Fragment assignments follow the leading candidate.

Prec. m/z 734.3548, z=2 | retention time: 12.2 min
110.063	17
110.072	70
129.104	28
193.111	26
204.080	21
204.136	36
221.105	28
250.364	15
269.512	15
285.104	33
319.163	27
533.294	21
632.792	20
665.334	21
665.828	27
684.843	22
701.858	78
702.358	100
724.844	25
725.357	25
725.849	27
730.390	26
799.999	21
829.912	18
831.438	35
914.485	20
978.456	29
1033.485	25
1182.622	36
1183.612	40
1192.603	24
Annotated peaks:
- y7, 730.39
- y8 +T, 831.44
- y9 +M[Oxidation], 978.46
- y11 +TL, 1192.60
- precursor-H2O(2+), 725.36
- precursor-NH3(2+), 725.85
Peptide: M[Oxidation]QTLM[Oxidation]TGNEAIAR
Reliability: fairly confident
Modifications: oxidation on M1 and oxidation on M5; Molecular formula: C58H102N18O22S2; Theoretical neutral mass: 1466.6857 Da; Matched intensity: 17%; Cleavages seen: 4 of 12; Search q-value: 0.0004; From protein: Indolepyruvate oxidoreductase subunit IorA (DEACI_1777, A0A8S0WN83); Residues: 1-13; Order taken from the database: M1-Q2, T3-L4, G7-R13

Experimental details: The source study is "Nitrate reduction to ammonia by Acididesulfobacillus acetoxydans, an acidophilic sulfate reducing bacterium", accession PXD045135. The sample derives from Acididesulfobacillus acetoxydans. Conditions of this sample: strain: DSM 29876; material: cells; medium: anoxic basal medium with glycerol and yeast extract; time: mid-exponential phase; treatment: sulfate as electron acceptor (20 mM sulfate). The peptides come from proteins digested with trypsin. Instrument: Orbitrap Exploris 480 (fragmentation by HCD).